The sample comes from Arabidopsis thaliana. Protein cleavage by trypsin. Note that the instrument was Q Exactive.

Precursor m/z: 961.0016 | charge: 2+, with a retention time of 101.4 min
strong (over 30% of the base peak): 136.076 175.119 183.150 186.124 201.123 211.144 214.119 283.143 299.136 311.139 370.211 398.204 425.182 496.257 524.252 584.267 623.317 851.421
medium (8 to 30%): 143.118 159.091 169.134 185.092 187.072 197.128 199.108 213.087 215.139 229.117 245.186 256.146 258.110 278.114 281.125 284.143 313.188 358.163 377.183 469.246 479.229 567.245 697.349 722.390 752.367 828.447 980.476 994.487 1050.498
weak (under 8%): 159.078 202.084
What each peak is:
- 425.182: b3
- 584.267: internal-PSNVAD
- 136.076: imm. Y
- 299.136: internal-PSN
- 283.143: a2
- 398.204: internal-PSNV
- 524.252: b4
- 311.139: b2
- 496.257: a4
- 623.317: b5
- 851.421: b7
- 377.183: internal-YNV
- 281.125: internal-PSN-H2O
- 313.188: internal-NVV
- 828.447: y8
- 358.163: internal-VEE
- 245.186: y2
- 980.476: b8
- 722.390: b6
Best candidate: FYNVVVEELPSNVADLL, 99%
Mods: none
Mass error: +0.3 ppm
Explained intensity: 56%
Bonds covered: 9 of 16
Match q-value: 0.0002
Observed mass: 1919.989 Da
Stretches of unproven order: F1-Y2, P10-D15